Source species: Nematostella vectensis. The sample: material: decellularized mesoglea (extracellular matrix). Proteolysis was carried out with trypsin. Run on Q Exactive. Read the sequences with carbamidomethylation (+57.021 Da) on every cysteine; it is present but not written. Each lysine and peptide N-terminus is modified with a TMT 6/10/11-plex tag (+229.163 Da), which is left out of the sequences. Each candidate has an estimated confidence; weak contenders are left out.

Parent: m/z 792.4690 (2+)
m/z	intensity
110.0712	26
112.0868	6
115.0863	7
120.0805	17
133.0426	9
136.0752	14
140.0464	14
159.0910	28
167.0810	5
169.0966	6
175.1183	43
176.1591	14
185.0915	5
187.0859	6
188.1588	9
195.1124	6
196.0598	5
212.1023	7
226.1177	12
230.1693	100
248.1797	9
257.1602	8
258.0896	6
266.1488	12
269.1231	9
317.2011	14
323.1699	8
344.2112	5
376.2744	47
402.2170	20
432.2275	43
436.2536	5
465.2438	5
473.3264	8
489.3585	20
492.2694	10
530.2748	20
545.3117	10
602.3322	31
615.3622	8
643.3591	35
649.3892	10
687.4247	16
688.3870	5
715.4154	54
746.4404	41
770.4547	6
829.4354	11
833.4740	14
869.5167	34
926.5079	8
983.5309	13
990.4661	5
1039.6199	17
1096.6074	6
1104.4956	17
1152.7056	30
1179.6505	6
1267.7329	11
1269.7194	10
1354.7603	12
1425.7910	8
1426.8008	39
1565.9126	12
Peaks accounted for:
112.0868: imm. R-NH3
175.1183: y1
230.1693: tag ion
257.1602: y2-NH3
269.1231: PNG internal
317.2011: b1
432.2275: b2
545.3117: b3
602.3322: b4
687.4247: a5
715.4154: b5
869.5167: y8
926.5079: b7
983.5309: b8
1039.6199: y10
1096.6074: b9
1152.7056: y11
1179.6505: b10-H2O
1267.7329: y12
Peptide: SDLGLPNGLTLVR
Confidence in the match: 0.99
Formula: C67[13C]4H123N18[15N]O21
Error: -0.7 ppm
Intensity explained: 43%
Cleavages seen: 9 of 12
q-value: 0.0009
Measured neutral mass: 1582.923 Da
Peptide ends: one end was not made by the enzyme